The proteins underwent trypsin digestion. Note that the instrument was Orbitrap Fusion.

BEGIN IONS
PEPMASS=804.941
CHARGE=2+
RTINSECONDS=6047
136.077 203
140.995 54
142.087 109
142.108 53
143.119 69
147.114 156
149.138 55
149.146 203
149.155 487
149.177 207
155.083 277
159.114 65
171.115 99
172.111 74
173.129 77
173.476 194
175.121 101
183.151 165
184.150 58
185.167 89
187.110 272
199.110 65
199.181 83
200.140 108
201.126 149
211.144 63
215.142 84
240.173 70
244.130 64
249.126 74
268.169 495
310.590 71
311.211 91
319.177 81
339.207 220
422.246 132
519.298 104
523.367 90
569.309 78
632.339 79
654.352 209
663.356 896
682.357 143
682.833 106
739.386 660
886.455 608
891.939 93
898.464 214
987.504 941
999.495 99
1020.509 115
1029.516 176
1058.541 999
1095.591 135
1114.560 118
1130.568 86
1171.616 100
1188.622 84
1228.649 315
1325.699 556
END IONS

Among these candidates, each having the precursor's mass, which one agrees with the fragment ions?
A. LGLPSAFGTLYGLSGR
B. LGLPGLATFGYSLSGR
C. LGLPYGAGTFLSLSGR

B - LGLPGLATFGYSLSGR. Matches among the b and y ions: 6 for A, 13 for B and 7 for C.

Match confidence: firm, 99%
Peak assignments: 136.077 = Imm-Y, 143.119 = a2, 155.083 = internal PG, 171.115 = b2, 173.129 = internal SL-CO, 175.121 = y1, 201.126 = internal SL, 249.126 = internal TF, 268.169 = internal GLP, 319.177 = y3, 339.207 = internal PGLA, 519.298 = y5, 654.352 = y13-H2O++, 663.356 = y13++, 682.357 = y6, 739.386 = y7, 886.455 = y8, 987.504 = y9, 1058.541 = y10, 1171.616 = y11, 1228.649 = y12, 1325.699 = y13